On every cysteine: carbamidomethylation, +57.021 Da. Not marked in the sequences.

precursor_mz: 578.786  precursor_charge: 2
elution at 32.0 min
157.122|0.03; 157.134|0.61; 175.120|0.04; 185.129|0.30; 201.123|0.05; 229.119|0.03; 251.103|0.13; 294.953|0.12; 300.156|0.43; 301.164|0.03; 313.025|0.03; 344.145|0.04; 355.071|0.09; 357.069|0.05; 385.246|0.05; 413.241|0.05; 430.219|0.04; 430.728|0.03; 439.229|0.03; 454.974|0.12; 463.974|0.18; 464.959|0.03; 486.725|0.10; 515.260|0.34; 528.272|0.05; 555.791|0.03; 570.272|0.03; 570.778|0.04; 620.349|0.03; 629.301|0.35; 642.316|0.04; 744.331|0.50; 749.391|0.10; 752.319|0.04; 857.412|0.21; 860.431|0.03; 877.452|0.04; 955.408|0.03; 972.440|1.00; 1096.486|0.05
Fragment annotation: 175.120 [y1+] | 515.260 [y4+] | 629.301 [y5+] | 744.331 [y6+] | 857.412 [y7+] | 972.440 [y8+] | 486.725 [y8++] | 185.129 [b2+] | 300.156 [b3+] | 413.241 [b4+] | 528.272 [b5+] | 642.316 [b6+] | 955.408 [y8-NH3+] | 157.134 [a2+] | 385.246 [a4+] | 570.272 [prec-NH3++] | 201.123 [internal ID-CO] | 229.119 [internal ID] | 344.145 [internal DLD] | 570.778 [prec-NH3++ isotope]
Best candidate: AIDLDNPQDR
Confidence in the match: very high, 99%
Alternative assignments: none in contention
PTMs: none
Bonds covered: 6 of 9
Measured neutral mass: 1155.557 Da

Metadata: This one is from Homo sapiens. Peptide fragmentation: HCD.